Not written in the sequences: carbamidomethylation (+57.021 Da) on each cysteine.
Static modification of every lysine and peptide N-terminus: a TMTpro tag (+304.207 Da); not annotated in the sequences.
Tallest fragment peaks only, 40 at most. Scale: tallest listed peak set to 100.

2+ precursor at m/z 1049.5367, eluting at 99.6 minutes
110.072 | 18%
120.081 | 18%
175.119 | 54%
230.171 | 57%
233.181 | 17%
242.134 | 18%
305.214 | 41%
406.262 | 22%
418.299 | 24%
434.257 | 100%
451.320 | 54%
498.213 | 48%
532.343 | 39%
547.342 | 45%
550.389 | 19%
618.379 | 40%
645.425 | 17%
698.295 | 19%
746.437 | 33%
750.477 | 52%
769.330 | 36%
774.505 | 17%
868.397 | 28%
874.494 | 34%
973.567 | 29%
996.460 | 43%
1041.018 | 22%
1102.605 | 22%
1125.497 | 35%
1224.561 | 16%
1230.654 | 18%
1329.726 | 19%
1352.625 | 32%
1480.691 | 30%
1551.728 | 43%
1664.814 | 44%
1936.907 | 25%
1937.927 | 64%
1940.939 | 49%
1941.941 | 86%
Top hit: ELAQQVQ[Deamidated]QVAAEYCR [99%]
Formula: C83[13C]7H145N23[15N]2O30S
Monoisotopic mass: 2097.0485 Da
Error: +4.9 ppm
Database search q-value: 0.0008
Protein: Probable ATP-dependent RNA helicase DDX5 (DDX5, P17844)
Protein positions: 178-192
Species: Homo sapiens
Residues whose order the peaks leave open: A11-E12, Y13-C14
Identified fragments: 175.12 -> y1, 305.21 -> tag ion, 406.26 -> a1, 434.26 -> b1, 498.21 -> y3, 547.34 -> b2, 618.38 -> b3, 698.30 -> y5, 746.44 -> b4, 769.33 -> y6, 868.40 -> y7, 874.49 -> b5, 973.57 -> b6, 996.46 -> y8, 1041.02 -> p-NH3++, 1102.61 -> b7, 1125.50 -> y9, 1224.56 -> y10, 1230.65 -> b8, 1329.73 -> b9, 1352.63 -> y11, 1480.69 -> y12, 1551.73 -> y13, 1664.81 -> y14

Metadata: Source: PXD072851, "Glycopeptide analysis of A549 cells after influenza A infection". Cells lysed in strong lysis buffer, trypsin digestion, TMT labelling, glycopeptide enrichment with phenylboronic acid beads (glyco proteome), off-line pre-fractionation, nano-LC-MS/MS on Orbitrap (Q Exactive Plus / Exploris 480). Sample conditions: organism: Homo sapiens; influenza A virus; strain: A549; material: cells; fraction: F14. The protease used was trypsin. Fragmented by HCD.